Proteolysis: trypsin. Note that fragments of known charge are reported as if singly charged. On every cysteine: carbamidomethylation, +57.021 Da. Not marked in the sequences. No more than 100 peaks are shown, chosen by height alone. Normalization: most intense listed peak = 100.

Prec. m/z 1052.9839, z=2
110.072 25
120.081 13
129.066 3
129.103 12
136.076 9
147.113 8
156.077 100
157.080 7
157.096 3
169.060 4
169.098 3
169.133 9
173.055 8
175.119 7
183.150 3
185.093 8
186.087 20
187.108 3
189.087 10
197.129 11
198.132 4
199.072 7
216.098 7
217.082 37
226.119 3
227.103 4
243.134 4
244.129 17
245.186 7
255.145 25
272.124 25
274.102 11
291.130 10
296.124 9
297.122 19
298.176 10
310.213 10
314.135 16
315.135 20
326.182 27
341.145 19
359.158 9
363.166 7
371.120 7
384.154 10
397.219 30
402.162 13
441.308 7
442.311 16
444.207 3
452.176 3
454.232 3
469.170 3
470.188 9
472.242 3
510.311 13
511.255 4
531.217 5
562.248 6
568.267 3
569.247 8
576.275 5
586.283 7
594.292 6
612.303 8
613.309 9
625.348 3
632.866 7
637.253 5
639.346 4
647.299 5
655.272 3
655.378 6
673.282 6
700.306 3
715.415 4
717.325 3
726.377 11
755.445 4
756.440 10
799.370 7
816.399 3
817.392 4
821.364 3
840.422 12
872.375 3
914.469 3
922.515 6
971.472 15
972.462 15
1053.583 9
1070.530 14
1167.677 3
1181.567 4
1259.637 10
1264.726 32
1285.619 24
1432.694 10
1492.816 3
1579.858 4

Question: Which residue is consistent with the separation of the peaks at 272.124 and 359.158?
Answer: Here the gap is 87.034, a match for serine (S) with its residue mass of 87.032.

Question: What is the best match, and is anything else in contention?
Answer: DGVSEGQFSQVMNSELAAVH 0.99

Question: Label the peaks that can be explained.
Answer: 156.077 -> y1 | 255.145 -> y2 | 326.182 -> y3 | 397.219 -> y4 | 639.346 -> y6 | 726.377 -> y7 | 840.422 -> y8 | 971.472 -> y9 | 1070.530 -> y10 | 1285.619 -> y12 | 1432.694 -> y13 | 173.055 -> b2 | 272.124 -> b3 | 359.158 -> b4 | 673.282 -> b7 | 1181.567 -> y11-NH3 | 341.145 -> b4-H2O | 470.188 -> b5-H2O | 655.272 -> b7-H2O | 244.129 -> a3 | 129.103 -> int GV-CO | 157.096 -> int GV | 169.098 -> int VS-H2O | 186.087 -> int GQ | 187.108 -> int VS | 189.087 -> int SE-CO | 199.072 -> int SE-H2O | 216.098 -> int SQ | 217.082 -> int SE | 243.134 -> int EL | 274.102 -> int SEG | 297.122 -> int EGQ-H2O | 315.135 -> int EGQ | 363.166 -> int QFS | 402.162 -> int SEGQ | 444.207 -> int NSEL | 110.072 -> Imm-H | 120.081 -> Imm-F | 157.080 -> y1 isotope | 972.462 -> y9 isotope

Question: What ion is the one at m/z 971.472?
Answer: You are looking at y9 at m/z 971.472, which corresponds to the last 9 residues (MNSELAAVH), charge 1+.

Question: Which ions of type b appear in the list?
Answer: b2, b3, b4 and b7.